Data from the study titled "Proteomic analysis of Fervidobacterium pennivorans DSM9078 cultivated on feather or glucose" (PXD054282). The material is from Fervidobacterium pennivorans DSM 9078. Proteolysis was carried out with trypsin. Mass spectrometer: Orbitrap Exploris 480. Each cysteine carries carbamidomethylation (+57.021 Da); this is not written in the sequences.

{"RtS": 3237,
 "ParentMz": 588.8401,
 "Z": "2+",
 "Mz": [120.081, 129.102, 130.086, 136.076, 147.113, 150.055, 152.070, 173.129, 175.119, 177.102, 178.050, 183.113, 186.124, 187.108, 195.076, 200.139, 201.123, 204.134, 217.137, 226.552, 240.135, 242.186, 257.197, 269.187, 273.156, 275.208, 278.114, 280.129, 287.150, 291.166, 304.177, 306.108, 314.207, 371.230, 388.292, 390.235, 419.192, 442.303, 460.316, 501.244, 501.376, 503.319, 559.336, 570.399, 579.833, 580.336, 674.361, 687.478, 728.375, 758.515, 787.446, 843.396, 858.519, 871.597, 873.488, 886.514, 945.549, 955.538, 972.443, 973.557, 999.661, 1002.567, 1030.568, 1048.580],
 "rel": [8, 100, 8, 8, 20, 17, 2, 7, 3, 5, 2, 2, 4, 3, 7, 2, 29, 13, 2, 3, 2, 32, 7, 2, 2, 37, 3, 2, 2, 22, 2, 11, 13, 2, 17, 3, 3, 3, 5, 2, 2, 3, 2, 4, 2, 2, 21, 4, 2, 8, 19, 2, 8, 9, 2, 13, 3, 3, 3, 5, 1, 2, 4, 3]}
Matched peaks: 147.11 [y1]; 204.13 [y2]; 291.17 [y3]; 390.24 [y4]; 503.32 [y5]; 304.18 [b2]; 559.34 [b5]; 674.36 [b6]; 787.45 [b7]; 886.51 [b8]; 1030.57 [b10]; 129.10 [y1-H2O]; 130.09 [y1-NH3]; 186.12 [y2-H2O]; 187.11 [y2-NH3]; 273.16 [y3-H2O]; 287.15 [b2-NH3]; 955.54 [b9-H2O]; 858.52 [a8]; 1002.57 [a10]; 579.83 [precursor-H2O++]; 120.08 [imm F]; 580.34 [precursor-H2O++ iso1]
First choice: FRGVVDLVSGK (confidence 99%)
Theoretical neutral mass: 1175.6663 Da
Error: -0.5 ppm
Matched intensity: 49%
Cleavages seen: 7 of 10
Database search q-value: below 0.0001
From protein: Elongation factor G (Ferpe_0029, H9U9J8)
Organism: Fervidobacterium pennivorans
Specificity: one end was not made by the enzyme
Order not fixed by the main ion series: F1-R2, G3-V5